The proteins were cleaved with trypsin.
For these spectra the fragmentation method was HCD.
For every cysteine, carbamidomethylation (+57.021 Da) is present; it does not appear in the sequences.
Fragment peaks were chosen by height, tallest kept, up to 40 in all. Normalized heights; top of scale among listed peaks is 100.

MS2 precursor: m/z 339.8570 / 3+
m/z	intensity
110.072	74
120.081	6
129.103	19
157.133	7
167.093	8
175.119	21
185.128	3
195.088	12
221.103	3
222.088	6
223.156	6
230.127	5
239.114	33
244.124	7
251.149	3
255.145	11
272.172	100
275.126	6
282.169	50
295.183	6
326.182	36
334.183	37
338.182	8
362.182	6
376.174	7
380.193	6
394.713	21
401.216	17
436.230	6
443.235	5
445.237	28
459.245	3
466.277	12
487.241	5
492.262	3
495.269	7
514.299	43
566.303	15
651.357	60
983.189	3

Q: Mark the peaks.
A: 175.119: y1 +R | 272.172: y2 +P | 401.216: y3 +E | 514.299: y4 +I | 651.357: y5 +H | 326.182: y5^2 | 394.713: y6^2 +H | 445.237: y7^2 +T | 255.145: y2-NH3 | 436.230: y7-H2O^2 | 487.241: b4-NH3 | 244.124: b4-NH3^2 | 334.183: precursor-NH3^3 | 221.103: TH-H2O internal | 223.156: HI-CO internal | 239.114: TH internal | 251.149: HI internal | 275.126: HH internal | 362.182: HIE-H2O internal | 376.174: THH internal | 380.193: HIE internal | 110.072: H immonium

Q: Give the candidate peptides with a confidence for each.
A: KTHHIEPR - 99%

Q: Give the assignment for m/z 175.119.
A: mz=175.119; ion=y1; description=the last residue (R), charge 1+

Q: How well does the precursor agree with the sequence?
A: The deviation from the calculated m/z of 339.8578 is -2.3 ppm.

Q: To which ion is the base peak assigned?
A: That peak, m/z 272.172, is y2: the last 2 residues (PR), charge 1+.

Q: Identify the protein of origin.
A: Peroxisomal bifunctional enzyme (EHHADH, Q08426), residues 605 to 612.